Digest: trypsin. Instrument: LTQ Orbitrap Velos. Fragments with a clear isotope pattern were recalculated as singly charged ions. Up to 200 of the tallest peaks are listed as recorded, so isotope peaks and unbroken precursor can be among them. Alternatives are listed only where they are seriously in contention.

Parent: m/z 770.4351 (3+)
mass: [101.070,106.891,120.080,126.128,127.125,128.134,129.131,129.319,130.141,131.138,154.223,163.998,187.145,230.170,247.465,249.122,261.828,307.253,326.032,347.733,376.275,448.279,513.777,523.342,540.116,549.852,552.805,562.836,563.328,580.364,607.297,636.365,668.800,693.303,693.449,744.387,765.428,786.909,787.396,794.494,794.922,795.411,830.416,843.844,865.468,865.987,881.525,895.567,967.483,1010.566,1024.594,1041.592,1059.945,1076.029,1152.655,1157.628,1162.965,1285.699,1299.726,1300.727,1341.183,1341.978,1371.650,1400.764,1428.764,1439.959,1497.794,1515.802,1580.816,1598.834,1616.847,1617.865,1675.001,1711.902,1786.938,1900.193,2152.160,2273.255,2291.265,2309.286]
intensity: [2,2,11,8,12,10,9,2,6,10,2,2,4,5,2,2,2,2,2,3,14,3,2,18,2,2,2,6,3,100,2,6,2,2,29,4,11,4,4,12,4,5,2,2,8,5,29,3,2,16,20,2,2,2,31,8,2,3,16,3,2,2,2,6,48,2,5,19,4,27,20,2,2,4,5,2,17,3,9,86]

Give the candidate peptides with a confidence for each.
(tmt)-VRPAELEQFESTIGFK(tmt) 0.99

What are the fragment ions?
y1: 376.275
y2: 523.342
y3: 580.364
y4: 693.449
y5: 794.494
y6: 881.525
y7: 1010.566
y8: 1157.628
y9: 1285.699
b6++: 448.279
b7: 1024.594
b8: 1152.655
b9: 1299.726
b10: 1428.764
b11: 1515.802
b12: 1616.847
b13++: 865.468
b14: 1786.938
b11-H2O: 1497.794
b12-H2O: 1598.834
b13-H2O: 1711.902
a10: 1400.764
parent: 2309.286
imm(Q): 101.070
imm(F): 120.080
tag ion: 230.170
reporter: 126.128
reporter: 127.125
reporter: 128.134
reporter: 129.131
reporter: 130.141
reporter: 131.138
b9 isotope: 1300.727

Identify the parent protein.
Band 4.1-like protein 2 (Epb41l2, O70318), residues 452 to 467.